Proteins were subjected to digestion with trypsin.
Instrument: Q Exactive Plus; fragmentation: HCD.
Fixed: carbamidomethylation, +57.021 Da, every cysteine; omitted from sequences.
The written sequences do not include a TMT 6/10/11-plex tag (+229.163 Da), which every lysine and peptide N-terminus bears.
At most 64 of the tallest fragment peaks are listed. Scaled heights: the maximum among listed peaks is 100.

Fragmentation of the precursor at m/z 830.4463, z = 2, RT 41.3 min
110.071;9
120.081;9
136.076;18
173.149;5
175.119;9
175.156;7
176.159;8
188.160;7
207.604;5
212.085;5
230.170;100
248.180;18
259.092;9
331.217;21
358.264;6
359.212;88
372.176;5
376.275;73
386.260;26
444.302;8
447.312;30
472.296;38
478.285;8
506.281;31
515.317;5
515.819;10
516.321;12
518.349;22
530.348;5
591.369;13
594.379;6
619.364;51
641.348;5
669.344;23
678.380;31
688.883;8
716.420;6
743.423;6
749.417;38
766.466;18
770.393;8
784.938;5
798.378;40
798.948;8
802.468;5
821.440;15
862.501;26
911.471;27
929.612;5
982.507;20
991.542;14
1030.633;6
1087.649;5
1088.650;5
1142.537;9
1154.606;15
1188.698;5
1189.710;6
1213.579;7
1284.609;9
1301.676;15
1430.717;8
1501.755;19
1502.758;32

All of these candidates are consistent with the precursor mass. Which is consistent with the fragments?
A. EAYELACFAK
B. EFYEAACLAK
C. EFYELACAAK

C: EFYELACAAK.

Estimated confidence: high, 99%
Fragment annotation:
* 120.081 = immonium F
* 136.076 = immonium Y
* 230.170 = intact tag
* 331.217 = a1
* 358.264 = y1-H2O
* 359.212 = b1
* 376.275 = y1
* 447.312 = y2
* 478.285 = a2
* 506.281 = b2
* 518.349 = y3
* 641.348 = a3
* 669.344 = b3
* 678.380 = y4
* 749.417 = y5
* 770.393 = a4
* 798.378 = b4
* 821.440 = precursor-H2O 2+
* 862.501 = y6
* 911.471 = b5
* 982.507 = b6
* 991.542 = y7
* 1142.537 = b7
* 1154.606 = y8
* 1213.579 = b8
* 1284.609 = b9
* 1301.676 = y9